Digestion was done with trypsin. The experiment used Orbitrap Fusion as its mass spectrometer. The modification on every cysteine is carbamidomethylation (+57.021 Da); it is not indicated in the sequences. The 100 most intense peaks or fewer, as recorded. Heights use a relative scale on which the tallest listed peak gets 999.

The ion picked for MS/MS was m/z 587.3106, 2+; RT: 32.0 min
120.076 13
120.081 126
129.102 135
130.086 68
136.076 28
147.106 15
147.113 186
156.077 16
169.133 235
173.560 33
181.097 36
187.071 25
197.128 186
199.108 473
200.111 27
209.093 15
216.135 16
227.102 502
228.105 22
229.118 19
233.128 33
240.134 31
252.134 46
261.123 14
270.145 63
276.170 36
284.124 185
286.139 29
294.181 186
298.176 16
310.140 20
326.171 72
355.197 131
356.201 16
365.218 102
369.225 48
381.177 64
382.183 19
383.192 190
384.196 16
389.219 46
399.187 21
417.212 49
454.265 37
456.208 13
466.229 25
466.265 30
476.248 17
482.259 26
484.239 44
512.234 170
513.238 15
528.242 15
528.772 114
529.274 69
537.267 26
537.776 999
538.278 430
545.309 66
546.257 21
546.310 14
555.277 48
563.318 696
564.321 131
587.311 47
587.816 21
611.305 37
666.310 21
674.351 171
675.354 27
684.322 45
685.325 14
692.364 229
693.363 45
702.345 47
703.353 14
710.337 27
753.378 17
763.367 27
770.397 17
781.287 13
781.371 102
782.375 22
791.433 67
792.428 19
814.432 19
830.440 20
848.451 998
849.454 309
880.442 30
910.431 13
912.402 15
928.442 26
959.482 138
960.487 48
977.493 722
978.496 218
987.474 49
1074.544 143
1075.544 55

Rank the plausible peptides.
1. VPEGVEPTAFK [99%]

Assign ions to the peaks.
120.08 [immonium F], 129.10 [y1-18], 130.09 [y1-17], 147.11 [y1], 169.13 [a2], 181.10 [internal PT-18], 187.07 [internal EG], 197.13 [b2], 199.11 [internal PT], 200.11 [internal PT+i], 209.09 [internal PE-18], 227.10 [internal PE], 228.11 [internal PE+i], 229.12 [internal VE], 252.13 [internal PTA-18], 270.15 [internal PTA], 276.17 [y2-18], 284.12 [internal PEG], 286.14 [internal EGV], 294.18 [y2], 298.18 [a3], 326.17 [b3], 355.20 [a4], 356.20 [a4+i], 365.22 [y3], 383.19 [b4], 384.20 [b4+i], 399.19 [internal EPTA], 417.21 [internal PTAF], 454.27 [a5], 466.27 [y4], 482.26 [b5], 512.23 [internal PEGVE], 513.24 [internal PEGVE+i], 528.77 [y10-18^2], 529.27 [y10-18^2+i], 537.78 [y10^2], 538.28 [y10^2+i], 545.31 [y5-18], 546.31 [y5-18+i], 563.32 [y5], 564.32 [y5+i], 587.31 [parent^2], 587.82 [parent^2+i], 611.31 [b6], 674.35 [y6-18], 675.35 [y6-18+i], 692.36 [y6], 693.36 [y6+i], 791.43 [y7], 830.44 [y8-18], 848.45 [y8], 849.45 [y8+i], 880.44 [b9], 959.48 [y9-18], 960.49 [y9-18+i], 977.49 [y9], 978.50 [y9+i], 1074.54 [y10], 1075.54 [y10+i]

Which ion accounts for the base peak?
At m/z 537.776 the ion is y10^2, which denotes the last 10 residues (PEGVEPTAFK), charge 2+.

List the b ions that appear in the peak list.
b2, b3, b4, b5, b6 and b9.

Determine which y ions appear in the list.
y1, y2, y3, y4, y5, y6, y7, y8, y9 and y10.

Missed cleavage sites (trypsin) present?
No missed cleavages.